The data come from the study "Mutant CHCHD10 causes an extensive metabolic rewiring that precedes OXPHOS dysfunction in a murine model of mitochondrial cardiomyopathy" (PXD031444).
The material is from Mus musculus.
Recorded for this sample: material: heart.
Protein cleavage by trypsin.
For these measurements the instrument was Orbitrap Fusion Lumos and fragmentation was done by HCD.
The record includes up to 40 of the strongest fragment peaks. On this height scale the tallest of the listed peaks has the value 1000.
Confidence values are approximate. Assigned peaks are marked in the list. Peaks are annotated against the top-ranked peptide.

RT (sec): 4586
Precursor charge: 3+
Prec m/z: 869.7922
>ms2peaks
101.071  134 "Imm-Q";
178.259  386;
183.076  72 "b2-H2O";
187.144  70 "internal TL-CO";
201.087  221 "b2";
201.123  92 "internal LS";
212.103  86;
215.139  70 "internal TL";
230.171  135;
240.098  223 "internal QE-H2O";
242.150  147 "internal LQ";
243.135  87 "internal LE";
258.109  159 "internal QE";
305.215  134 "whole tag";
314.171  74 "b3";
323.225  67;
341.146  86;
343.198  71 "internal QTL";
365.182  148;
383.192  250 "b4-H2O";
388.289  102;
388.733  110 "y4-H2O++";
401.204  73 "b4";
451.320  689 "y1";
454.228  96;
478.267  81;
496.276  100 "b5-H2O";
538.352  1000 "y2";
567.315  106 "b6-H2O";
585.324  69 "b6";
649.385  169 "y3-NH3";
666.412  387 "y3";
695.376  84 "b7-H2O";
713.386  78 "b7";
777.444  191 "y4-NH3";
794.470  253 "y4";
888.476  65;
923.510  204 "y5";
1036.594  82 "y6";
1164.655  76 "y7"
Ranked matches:
1. EALSLAQMQEQTLQLEQQSK[+304.2071], probability 99%
Modified residues: a TMTpro tag on K20; Molecular formula: C104[13C]7H188N28[15N]2O39S; Error: +0.1 ppm; Bond coverage: 12 of 19; Protein: ATPase family AAA domain-containing protein 3A (Atad3a, Q925I1); Taxon: Mus musculus; Precursor neutral mass: 2606.355 Da; Residues whose order the peaks leave open: E1-A2, L5-A6, M8-L13